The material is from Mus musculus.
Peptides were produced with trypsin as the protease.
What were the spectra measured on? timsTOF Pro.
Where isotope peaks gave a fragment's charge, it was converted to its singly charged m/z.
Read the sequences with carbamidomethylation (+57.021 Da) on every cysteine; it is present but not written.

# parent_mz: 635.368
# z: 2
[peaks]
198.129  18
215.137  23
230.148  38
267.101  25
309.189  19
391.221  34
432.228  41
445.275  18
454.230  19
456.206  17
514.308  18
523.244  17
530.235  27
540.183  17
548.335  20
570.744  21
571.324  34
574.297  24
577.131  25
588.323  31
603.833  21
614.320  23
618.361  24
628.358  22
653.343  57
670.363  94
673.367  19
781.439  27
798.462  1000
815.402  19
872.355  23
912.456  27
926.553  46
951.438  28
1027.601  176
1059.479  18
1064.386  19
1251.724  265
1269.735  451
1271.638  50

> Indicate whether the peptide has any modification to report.
Nope.

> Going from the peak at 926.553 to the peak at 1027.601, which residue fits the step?
Here the gap is 101.048, a match for threonine (T) with its residue mass of 101.048.

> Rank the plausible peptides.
{"EITKPLRPMGK": "almost certain, 99%"}

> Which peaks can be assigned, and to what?
432.228 is y4, 588.323 is y5, 798.462 is y7, 926.553 is y8, 1027.601 is y9, 514.308 is y9 2+, 781.439 is y7-NH3, 391.221 is y7-NH3 2+, 215.137 is a2, 1269.735 is precursor, 230.148 is int. TK

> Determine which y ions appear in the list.
y4, y5, y7, y8 and y9.

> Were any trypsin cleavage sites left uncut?
Missed cleavages: none.